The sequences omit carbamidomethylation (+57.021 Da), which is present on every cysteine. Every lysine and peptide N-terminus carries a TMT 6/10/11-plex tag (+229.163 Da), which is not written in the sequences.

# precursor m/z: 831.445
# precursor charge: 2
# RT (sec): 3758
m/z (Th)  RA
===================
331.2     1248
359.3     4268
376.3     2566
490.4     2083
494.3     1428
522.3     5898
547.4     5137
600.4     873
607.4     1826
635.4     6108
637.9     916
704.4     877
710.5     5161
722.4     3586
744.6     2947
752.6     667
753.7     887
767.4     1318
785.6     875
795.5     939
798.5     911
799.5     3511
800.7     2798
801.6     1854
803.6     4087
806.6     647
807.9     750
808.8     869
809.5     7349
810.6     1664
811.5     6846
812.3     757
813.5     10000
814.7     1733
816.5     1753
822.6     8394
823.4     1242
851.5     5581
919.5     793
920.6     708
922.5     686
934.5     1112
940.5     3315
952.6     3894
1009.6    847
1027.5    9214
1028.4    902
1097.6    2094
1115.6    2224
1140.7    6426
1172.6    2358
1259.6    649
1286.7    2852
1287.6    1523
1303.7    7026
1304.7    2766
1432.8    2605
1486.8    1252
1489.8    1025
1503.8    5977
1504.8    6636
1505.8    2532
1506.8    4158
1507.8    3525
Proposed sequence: EYLSETYGNK (0.99)
Mods: only the fixed ones | Formula: C69[13C]8H118N14[15N]2O24 | Calculated mass: 1660.8714 Da | Matched intensity: 58% | Backbone bonds with an ion: 9 of 9 | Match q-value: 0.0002 | Source protein: Transcription factor EB (TFEB, P19484) | Residues: 94-103 | Residues the ladder does not order: none
Interpreted peaks:
376.3,y1
490.4,y2
547.4,y3
710.5,y4
811.5,y5
940.5,y6
1027.5,y7
1140.7,y8
1303.7,y9
359.3,b1
522.3,b2
635.4,b3
722.4,b4
851.5,b5
952.6,b6
1115.6,b7
1172.6,b8
1286.7,b9
922.5,y6-H2O
1009.6,y7-H2O
704.4,b4-H2O
934.5,b6-H2O
1097.6,b7-H2O
331.2,a1
494.3,a2
607.4,a3
822.6,precursor-H2O^2
1028.4,y7 M+1
1287.6,b9 M+1
1304.7,y9 M+1

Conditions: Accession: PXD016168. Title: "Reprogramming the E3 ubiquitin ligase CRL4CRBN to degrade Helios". Sample: Homo sapiens. Sample details: run type: fraction series; strain: Jurkat; material: cells; health: T-cell acute lymphoblastic leukemia cell line; time: 4 hours; tmt channels: vehicle (DMSO) x3, ALV1 1 µM, ALV2 1 µM; fraction: 23. The peptides come from proteins digested with trypsin. The mass spectrometer used was Orbitrap Fusion Lumos, with CID as the fragmentation method. The fragment scans are low resolution (about ±0.5 m/z).